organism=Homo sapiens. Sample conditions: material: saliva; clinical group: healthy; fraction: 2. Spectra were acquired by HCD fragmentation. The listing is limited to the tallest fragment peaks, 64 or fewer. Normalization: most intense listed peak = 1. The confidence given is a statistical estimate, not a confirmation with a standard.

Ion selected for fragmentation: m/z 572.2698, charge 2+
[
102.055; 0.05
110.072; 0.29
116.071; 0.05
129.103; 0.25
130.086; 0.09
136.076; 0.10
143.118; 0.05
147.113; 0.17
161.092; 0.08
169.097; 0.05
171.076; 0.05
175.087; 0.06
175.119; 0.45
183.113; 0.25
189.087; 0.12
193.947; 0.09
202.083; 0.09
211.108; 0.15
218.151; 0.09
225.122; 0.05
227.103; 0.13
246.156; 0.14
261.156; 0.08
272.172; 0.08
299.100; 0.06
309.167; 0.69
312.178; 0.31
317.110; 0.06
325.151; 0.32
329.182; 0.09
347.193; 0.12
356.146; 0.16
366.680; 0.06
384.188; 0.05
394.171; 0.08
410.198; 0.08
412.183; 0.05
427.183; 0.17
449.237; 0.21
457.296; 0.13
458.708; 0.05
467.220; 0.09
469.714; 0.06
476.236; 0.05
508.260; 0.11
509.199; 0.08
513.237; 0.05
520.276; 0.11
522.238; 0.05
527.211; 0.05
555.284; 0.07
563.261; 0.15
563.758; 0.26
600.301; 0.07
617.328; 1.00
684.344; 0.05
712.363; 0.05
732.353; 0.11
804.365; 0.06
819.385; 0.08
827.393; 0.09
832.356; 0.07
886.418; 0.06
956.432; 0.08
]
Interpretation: (-17.03)-QVNSDPAHHR (confidence 99%)
Chemical formula: C47H70N18O16
Theoretical neutral mass: 1142.5217 Da
Share of listed intensity explained: 63%
Source protein: V-set and immunoglobulin domain-containing protein 8 (VSIG8, P0DPA2)
Position in protein: 64-73
Organism: Homo sapiens
Peak assignments:
| m/z | ion |
|---|---|
| 617.328 | y(5) |
| 309.167 | y(5)^2 |
| 175.119 | y(1) |
| 325.151 | b(3) |
| 312.178 | y(2) |
| 110.072 | H immonium |
| 563.758 | parent-17^2 |
| 183.113 | a(2) |
| 449.237 | y(3) |
| 563.261 | parent-18^2 |
| 211.108 | b(2) |
| 520.276 | y(4) |
| 732.353 | y(6) |
| 202.083 | NS internal |
| 467.220 | y(8)^2 |
| 410.198 | y(7)^2 |
| 819.385 | y(7) |
| 509.199 | b(5)-18 |
| 394.171 | b(4)-18 |
| 600.301 | y(5)-17 |
| 832.356 | b(8) |
| 804.365 | a(8) |
| 317.110 | NSD internal |
| 366.680 | y(6)^2 |
| 299.100 | NSD-18 internal |
| 412.183 | b(4) |
| 527.211 | b(5) |
| 169.097 | PA internal |
| 458.708 | y(8)-17^2 |
| 384.188 | a(4) |